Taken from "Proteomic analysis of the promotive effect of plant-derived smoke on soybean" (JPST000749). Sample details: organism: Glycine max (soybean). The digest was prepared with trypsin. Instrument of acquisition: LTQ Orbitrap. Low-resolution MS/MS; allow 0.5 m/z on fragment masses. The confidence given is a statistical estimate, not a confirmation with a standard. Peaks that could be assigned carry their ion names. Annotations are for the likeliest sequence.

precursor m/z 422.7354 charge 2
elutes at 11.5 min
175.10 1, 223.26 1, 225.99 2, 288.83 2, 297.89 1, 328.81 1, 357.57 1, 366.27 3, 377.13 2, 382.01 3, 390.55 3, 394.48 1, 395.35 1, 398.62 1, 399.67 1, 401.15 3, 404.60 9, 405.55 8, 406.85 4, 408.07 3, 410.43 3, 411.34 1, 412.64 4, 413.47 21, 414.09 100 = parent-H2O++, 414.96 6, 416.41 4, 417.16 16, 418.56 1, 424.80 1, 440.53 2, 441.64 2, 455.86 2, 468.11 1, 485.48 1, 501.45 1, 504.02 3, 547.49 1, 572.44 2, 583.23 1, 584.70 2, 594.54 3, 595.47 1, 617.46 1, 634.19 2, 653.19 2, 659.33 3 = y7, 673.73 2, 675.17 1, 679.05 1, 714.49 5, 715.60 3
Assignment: QGSAAAALR (moderate); or GGLLSGGQR (very low)
Another sequence also explains some of the peaks.